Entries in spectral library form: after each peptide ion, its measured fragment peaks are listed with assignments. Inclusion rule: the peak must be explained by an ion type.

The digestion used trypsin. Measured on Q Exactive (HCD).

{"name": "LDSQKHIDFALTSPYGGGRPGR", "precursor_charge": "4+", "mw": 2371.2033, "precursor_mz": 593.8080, "data": {"120.081": [80, "F immonium"], "136.076": [42, "Y immonium"], "157.096": [11, "int SP-CO"], "157.133": [43, "int AL-CO"], "161.092": [11, "int TS-CO"], "171.076": [11, "int TS-H2O"], "175.119": [43, "y1"], "185.092": [9, "int SP"], "185.128": [18, "int AL"], "187.144": [10, "int LT-CO"], "189.087": [8, "int TS"], "191.118": [12, "int FA-CO"], "197.128": [11, "int LT-H2O"], "201.123": [52, "a2"], "215.139": [11, "int LT"], "216.098": [13, "int SQ"], "219.112": [11, "int FA"], "223.155": [16, "int HI-CO"], "229.118": [47, "b2"], "233.128": [25, "int PY-CO"], "235.107": [18, "int DF-CO"], "251.150": [14, "int HI"], "261.123": [10, "int PY"], "263.102": [17, "int DF"], "328.683": [10, "y7++"], "329.192": [42, "y3"], "334.139": [12, "int DFA"], "355.188": [7, "b6++"], "366.175": [10, "int HID"], "410.213": [16, "y8++"], "450.227": [22, "y9-NH3++"], "458.740": [100, "y9++"], "469.241": [24, "b8++"], "494.270": [7, "int KHID"], "502.256": [63, "y10++"], "543.773": [8, "y11-H2O++"], "552.780": [86, "y11++"], "582.306": [8, "y6-NH3"], "609.322": [52, "y12++"], "639.332": [30, "y7-NH3"], "644.840": [32, "y13++"], "656.360": [20, "y7"], "691.350": [34, "b6-H2O"], "709.365": [21, "b6"], "718.374": [44, "y14++"], "775.888": [29, "y15++"], "802.397": [17, "y8-NH3"], "819.419": [10, "y8"], "823.420": [7, "y16-H2O++"], "832.430": [22, "y16++"], "899.454": [21, "y9-NH3"], "916.475": [20, "y9"], "937.468": [9, "b8"], "986.484": [9, "y10-NH3"], "1087.533": [7, "y11-NH3"], "1155.568": [8, "b10"]}}
Assignment confidence: high, 99%

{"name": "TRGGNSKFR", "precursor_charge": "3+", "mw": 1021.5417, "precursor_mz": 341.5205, "data": {"120.081": [46, "F immonium"], "157.109": [5, "y1-H2O"], "158.092": [16, "b3++"], "175.119": [63, "y1"], "217.132": [5, "y3-NH3++"], "241.130": [15, "b2-NH3"], "258.157": [10, "b2"], "269.160": [5, "y4++"], "305.160": [14, "y2-NH3"], "315.174": [4, "b3"], "322.187": [100, "y2"], "344.204": [10, "a4"], "372.198": [21, "b4"], "450.283": [20, "y3"], "458.245": [6, "a5"], "486.241": [27, "b5"], "519.304": [5, "y4-H2O"], "537.318": [13, "y4"], "545.277": [12, "a6"], "555.259": [4, "b6-H2O"], "556.244": [5, "b6-NH3"], "573.273": [6, "b6"]}}
Assignment confidence: high, 99%

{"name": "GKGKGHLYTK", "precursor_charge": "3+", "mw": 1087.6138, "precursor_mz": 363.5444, "data": {"129.102": [100, "y1-H2O"], "130.086": [14, "y1-NH3"], "136.075": [11, "Y immonium"], "147.113": [9, "y1"], "169.097": [5, "b2-NH3"], "186.123": [6, "b2"], "226.118": [1, "b3-NH3"], "230.149": [2, "y2-H2O"], "248.160": [7, "y2"], "308.171": [6, "int GHL"], "380.204": [4, "int GKGH"], "411.222": [5, "y3"], "471.234": [1, "int GHLY"], "524.307": [1, "y4"], "537.323": [2, "a6"], "565.320": [1, "b6"], "718.382": [3, "y6"]}}
Assignment confidence: high, 99%

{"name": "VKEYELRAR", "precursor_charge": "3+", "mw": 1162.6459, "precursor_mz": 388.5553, "data": {"136.076": [100, "Y immonium"], "157.110": [6, "y1-H2O"], "158.092": [8, "y1-NH3"], "175.119": [67, "y1"], "228.171": [5, "b2"], "246.156": [14, "y2"], "258.174": [36, "y4++"], "385.230": [15, "y3-NH3"], "395.717": [4, "y6-NH3++"], "404.227": [35, "y6++"], "459.742": [21, "y7-H2O++"], "468.748": [65, "y7++"], "498.316": [20, "y4-NH3"], "515.343": [4, "y4"], "524.283": [7, "y8-NH3++"], "532.796": [39, "y8++"], "627.357": [19, "y5-NH3"], "644.380": [4, "y5"], "790.417": [18, "y6-NH3"], "807.451": [4, "y6"], "919.467": [7, "y7-NH3"]}}
Assignment confidence: high, 99%

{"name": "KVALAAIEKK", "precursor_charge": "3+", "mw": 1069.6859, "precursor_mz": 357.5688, "data": {"129.102": [100, "y1-H2O"], "129.594": [2, "y2-NH3++"], "130.086": [14, "y1-NH3"], "143.082": [3, "int AA"], "143.118": [16, "int VA-CO"], "147.113": [21, "y1"], "157.133": [24, "int AL-CO"], "171.113": [8, "int VA"], "185.128": [13, "int AL"], "200.176": [5, "a2"], "210.160": [3, "b2-H2O"], "211.143": [8, "b2-NH3"], "215.139": [3, "int IE-CO"], "228.171": [2, "b2"], "240.134": [39, "int EK-H2O"], "243.132": [4, "int IE"], "256.165": [11, "int ALA"], "257.197": [7, "y2-H2O"], "258.145": [9, "int EK"], "258.181": [3, "y2-NH3"], "259.173": [3, "y4++"], "271.212": [7, "a3"], "275.207": [27, "y2"], "281.198": [4, "b3-H2O"], "282.180": [13, "b3-NH3"], "284.197": [3, "int VAL"], "294.688": [2, "y5++"], "299.207": [11, "b3"], "314.172": [2, "int AIE"], "327.202": [6, "int ALAA"], "355.234": [2, "int VALA"], "371.232": [2, "int IEK"], "384.298": [7, "a4"], "385.206": [3, "int AAIE"], "386.239": [25, "y3-H2O"], "394.282": [1, "b4-H2O"], "395.265": [9, "b4-NH3"], "404.249": [16, "y3"], "412.291": [16, "b4"], "455.334": [7, "a5"], "466.303": [6, "b5-NH3"], "483.328": [10, "b5"], "517.335": [16, "y4"], "526.370": [4, "a6"], "537.340": [2, "b6-NH3"], "554.367": [6, "b6"], "588.370": [14, "y5"], "659.408": [10, "y6"], "772.490": [4, "y7"], "843.534": [2, "y8"]}}
Assignment confidence: high, 99%